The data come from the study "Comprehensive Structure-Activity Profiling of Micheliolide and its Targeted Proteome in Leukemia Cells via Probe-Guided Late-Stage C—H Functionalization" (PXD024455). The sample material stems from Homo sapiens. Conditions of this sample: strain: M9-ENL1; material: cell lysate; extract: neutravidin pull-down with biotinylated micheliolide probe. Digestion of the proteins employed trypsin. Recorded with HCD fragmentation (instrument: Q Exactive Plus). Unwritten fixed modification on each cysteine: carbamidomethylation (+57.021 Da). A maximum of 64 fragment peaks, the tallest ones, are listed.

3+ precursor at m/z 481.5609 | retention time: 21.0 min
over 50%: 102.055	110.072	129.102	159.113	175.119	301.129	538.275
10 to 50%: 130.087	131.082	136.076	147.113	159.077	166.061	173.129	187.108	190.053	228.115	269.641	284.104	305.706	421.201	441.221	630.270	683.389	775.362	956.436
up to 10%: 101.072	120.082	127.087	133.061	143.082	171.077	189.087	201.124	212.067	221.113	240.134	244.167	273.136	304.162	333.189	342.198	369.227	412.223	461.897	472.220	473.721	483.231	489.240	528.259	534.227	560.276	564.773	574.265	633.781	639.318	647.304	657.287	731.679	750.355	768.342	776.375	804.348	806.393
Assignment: YHSVSTETPHER
Posterior probability: 0.99
Competing matches: none close
Modifications: none
Chemical formula: C61H91N19O22
Precursor mass error: +1.6 ppm
Bonds covered: 9 of 11
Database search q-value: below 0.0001
Protein's organism: Homo sapiens
Observed mass: 1441.661 Da
Fragment annotation: 538.275 = y4 | 175.119 = y1 | 301.129 = b2 | 110.072 = immonium H | 102.055 = immonium E | 269.641 = y4^2 | 956.436 = y8 | 441.221 = y3 | 136.076 = immonium Y | 639.318 = y5 | 221.113 = y3^2 | 528.259 = y9^2 | 273.136 = a2 | 304.162 = y2 | 750.355 = y6-18 | 804.348 = b7 | 574.265 = b5